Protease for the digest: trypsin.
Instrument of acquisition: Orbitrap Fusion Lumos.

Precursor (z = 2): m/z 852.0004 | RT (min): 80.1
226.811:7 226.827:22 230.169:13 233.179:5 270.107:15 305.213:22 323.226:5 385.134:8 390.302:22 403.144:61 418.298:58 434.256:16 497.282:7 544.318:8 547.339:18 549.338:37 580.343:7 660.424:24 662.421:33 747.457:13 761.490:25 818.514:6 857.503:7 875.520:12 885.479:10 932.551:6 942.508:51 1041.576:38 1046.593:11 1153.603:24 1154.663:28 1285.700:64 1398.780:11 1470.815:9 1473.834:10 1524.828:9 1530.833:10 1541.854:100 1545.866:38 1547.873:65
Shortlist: {"[TMTpro]-IMLVGGGNIGAGLAR": 0.99}
Modified residues: a TMTpro tag on the N-terminus
Molecular formula: C68[13C]7H132N20[15N]2O20S
Precursor mass error: -1.3 ppm
Bonds covered: 8 of 14
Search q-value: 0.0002
Precursor neutral mass: 1701.986 Da
Marked peaks: 305.21 = intact tag, 390.30 = a1, 418.30 = b1, 544.32 = y6, 549.34 = b2, 662.42 = b3, 761.49 = b4, 818.51 = b5, 885.48 = y10, 932.55 = b7, 942.51 = y11, 1041.58 = y12, 1046.59 = b8, 1154.66 = y13, 1285.70 = y14